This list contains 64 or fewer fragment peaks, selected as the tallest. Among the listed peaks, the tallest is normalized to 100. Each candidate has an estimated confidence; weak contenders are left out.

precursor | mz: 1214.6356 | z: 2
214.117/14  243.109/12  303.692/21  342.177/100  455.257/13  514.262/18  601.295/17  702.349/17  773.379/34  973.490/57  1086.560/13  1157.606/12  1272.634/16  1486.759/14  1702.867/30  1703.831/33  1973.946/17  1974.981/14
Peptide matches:
#1 VNQIGTLSETLDAISLATSFGYK (high, 99%)
Modifications: none; Formula: C108H174N26O37; Error: +1.4 ppm; Bonds covered: 13 of 22; Observed mass: 2427.257 Da
Peak labels:
214.117/14[b(2)]  243.109/12[internal NQ]  303.692/21[?]  342.177/100[b(3)]  455.257/13[b(4)]  514.262/18[y(4)]  601.295/17[y(5)]  702.349/17[y(6)]  773.379/34[y(7)]  973.490/57[y(9)]  1086.560/13[y(10)]  1157.606/12[y(11)]  1272.634/16[y(12)]  1486.759/14[y(14)]  1702.867/30[y(16)]  1703.831/33[?]  1973.946/17[?]  1974.981/14[?]

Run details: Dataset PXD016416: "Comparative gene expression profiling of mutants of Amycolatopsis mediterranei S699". The sample was taken from Amycolatopsis mediterranei S699. Sample conditions: material: cells. The proteins underwent trypsin digestion. Measured on Q Exactive.